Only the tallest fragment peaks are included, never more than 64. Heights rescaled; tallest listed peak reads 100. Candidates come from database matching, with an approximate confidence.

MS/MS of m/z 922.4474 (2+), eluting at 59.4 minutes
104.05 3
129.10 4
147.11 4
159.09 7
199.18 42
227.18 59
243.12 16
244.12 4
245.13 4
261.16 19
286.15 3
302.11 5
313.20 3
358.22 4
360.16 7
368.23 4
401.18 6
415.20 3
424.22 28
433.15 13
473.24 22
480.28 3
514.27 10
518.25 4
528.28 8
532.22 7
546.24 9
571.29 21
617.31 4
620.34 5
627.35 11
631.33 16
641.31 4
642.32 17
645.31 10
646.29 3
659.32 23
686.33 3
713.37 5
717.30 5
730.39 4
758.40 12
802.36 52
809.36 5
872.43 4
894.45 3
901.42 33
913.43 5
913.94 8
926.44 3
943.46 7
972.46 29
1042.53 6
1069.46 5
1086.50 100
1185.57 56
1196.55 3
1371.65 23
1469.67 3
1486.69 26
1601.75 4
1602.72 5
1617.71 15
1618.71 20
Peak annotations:
- 147.11: y1 +K
- 261.16: y2 +N
- 424.22: y3 +Y
- 571.29: y4 +F
- 642.32: y5 +A
- 802.36: y6 +C(+57.02)
- 901.42: y7 +V
- 972.46: y8 +A
- 1086.50: y9 +N
- 1185.57: y10 +V
- 1371.65: y11 +W
- 686.33: y11^2
- 1486.69: y12 +D
- 1617.71: y13 +M
- 809.36: y13^2
- 227.18: b2 +LL
- 358.22: b3 +M
- 473.24: b4 +D
- 659.32: b5 +W
- 872.43: b7 +VN
- 943.46: b8 +A
- 1042.53: b9 +V
- 129.10: y1-H2O
- 641.31: b5-H2O
- 926.44: b8-NH3
- 199.18: a2
- 631.33: a5
- 913.43: parent-H2O^2
- 913.94: parent-NH3^2
- 245.13: LM internal
- 286.15: WV internal
- 302.11: DW internal
- 360.16: LMD internal
- 401.18: DWV internal
- 433.15: MDW internal
- 532.22: MDWV internal
- 546.24: LMDW internal
- 104.05: Imm-M
- 159.09: Imm-W
- 1618.71: y13 M+1
Sequence: LLMDWVNAVC(+57.02)AFYNK [0.99]
Modified residues: carbamidomethylation on C10
Precursor error: +0.3 ppm
Share of listed intensity explained: 84%
Backbone bonds with an ion: 13 of 14
Precursor neutral mass: 1842.880 Da
Residues whose order the peaks leave open: none

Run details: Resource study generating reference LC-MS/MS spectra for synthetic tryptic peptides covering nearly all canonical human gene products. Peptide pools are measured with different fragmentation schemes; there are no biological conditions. Sample conditions: run type: standard. Fragmentation method: HCD. Source: synthetic peptides.